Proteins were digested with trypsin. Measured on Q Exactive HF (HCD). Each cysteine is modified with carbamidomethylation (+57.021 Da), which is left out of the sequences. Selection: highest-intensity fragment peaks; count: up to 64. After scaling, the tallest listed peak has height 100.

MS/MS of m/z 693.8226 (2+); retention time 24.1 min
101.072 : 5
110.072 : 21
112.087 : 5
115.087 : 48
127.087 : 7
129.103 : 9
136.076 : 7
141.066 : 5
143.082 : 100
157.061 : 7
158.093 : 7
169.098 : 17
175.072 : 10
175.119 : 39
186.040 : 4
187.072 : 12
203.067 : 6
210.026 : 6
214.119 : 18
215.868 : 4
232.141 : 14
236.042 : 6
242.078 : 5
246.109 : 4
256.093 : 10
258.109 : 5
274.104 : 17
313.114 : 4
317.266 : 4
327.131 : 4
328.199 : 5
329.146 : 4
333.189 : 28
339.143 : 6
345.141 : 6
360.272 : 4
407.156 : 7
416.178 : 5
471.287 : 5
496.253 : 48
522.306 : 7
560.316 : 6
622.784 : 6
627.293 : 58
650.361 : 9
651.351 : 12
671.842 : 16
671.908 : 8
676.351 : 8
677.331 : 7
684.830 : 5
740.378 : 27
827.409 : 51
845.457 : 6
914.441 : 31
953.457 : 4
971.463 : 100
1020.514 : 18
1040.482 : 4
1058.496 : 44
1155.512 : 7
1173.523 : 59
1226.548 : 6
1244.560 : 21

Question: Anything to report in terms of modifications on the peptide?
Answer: Yes. What should be reported: deamidation on N4.

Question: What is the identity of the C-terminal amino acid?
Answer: Arginine, symbol R.

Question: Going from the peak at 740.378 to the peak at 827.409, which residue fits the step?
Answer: Observed difference: 87.031. Matching residue: serine (S). Residue mass: 87.032.

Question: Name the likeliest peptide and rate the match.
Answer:
* AAAN(+0.98)SGSSLMYTGR | 0.99

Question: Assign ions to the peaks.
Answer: 112.09 -> immonium R-17 | 115.09 -> a2 | 136.08 -> immonium Y | 143.08 -> b2 | 157.06 -> SS-18 internal | 158.09 -> y1-17 | 175.07 -> SS internal | 175.12 -> y1 | 187.07 -> AN(+0.98) internal | 203.07 -> N(+0.98)S internal | 214.12 -> b3 | 232.14 -> y2 | 256.09 -> AN(+0.98)S-18 internal | 258.11 -> AAN(+0.98) internal | 274.10 -> AN(+0.98)S internal | 329.15 -> b4 | 333.19 -> y3 | 345.14 -> AAN(+0.98)S internal | 416.18 -> b5 | 496.25 -> y4 | 622.78 -> y12^2 | 627.29 -> y5 | 740.38 -> y6 | 827.41 -> y7 | 914.44 -> y8 | 953.46 -> y9-18 | 971.46 -> y9 | 1040.48 -> y10-18 | 1058.50 -> y10 | 1173.52 -> y11 | 1226.55 -> y12-18 | 1244.56 -> y12